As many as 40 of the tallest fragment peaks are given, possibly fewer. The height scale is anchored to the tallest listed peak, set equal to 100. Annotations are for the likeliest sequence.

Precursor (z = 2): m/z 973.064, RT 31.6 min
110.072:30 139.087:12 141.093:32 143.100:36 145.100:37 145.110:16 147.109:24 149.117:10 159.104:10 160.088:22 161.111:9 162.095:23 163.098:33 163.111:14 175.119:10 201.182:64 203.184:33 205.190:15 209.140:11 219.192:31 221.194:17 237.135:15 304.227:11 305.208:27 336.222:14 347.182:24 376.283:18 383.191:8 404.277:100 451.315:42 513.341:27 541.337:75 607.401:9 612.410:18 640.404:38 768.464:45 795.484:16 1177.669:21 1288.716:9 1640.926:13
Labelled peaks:
- 451.315: y1
- 607.401: y3
- 795.484: y5
- 1177.669: y9
- 404.277: b1
- 541.337: b2
- 640.404: b3
- 768.464: b4
- 376.283: a1
- 513.341: a2
- 612.410: a3
- 209.140: int HV-CO
- 237.135: int HV
- 383.191: int PAVD
- 110.072: immonium H
- 305.208: cleaved tag
Candidate: [iTRAQ8plex]-VHVQPAVDTSGVK[iTRAQ8plex] [0.99]
Formula: C72[13C]14H145N23[15N]2O25; Theoretical neutral mass: 1944.1254 Da; Share of listed intensity explained: 49%; Cleavages seen: 7 of 12; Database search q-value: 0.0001; Taxon: Homo sapiens

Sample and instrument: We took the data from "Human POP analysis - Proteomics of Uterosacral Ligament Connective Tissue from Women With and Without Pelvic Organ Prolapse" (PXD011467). Sample organism: Homo sapiens. Sample conditions: material: uterosacral ligament connective tissue. Proteolysis: trypsin. The instrument was Q Exactive.